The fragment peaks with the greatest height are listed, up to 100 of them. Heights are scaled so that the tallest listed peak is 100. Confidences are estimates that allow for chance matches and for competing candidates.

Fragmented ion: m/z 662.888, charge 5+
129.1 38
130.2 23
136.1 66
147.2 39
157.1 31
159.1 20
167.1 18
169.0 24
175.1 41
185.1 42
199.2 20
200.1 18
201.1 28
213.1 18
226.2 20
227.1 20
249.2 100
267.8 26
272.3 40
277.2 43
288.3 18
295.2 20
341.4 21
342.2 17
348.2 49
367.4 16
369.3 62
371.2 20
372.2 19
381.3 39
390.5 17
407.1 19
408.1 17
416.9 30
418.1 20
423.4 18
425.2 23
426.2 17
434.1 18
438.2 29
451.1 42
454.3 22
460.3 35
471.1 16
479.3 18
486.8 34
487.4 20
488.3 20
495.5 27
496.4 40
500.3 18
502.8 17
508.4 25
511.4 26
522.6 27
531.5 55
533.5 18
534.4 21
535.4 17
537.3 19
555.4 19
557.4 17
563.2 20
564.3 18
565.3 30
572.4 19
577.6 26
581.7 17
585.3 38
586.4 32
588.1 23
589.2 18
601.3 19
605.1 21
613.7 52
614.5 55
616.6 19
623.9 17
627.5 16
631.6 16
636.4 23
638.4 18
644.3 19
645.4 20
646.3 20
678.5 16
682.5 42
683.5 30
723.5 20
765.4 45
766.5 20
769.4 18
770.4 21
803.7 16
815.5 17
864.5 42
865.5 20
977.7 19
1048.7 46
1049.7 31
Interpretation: HTDAHAQASAALFDSMHNHQASDSPFS[Phospho]PPR
Chance of being right: 0.98
Mods: phosphorylation on S27 | Formula: C137H201N44O49PS | Observed mass: 3309.404 Da | Residues the ladder does not order: H1-A4, H5-Q7, F13-S27
Peak labels: y1-H2O+ at 157.1; y1+ at 175.1; y2+ at 272.3; y3+ at 369.3; b7++ at 381.3; b8++ at 416.9; b4+ at 425.2; y4-H3PO4+ at 438.2; b9++ at 460.3; b11++ at 531.5; y5-H3PO4+ at 585.3; b12++ at 588.1; y6-H3PO4+ at 682.5; y7-H3PO4+ at 769.4

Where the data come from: The origin of the sample is Mus musculus. Instrument | Orbitrap Fusion Lumos. Fragments were measured at unit resolution, so match them within 0.5 m/z.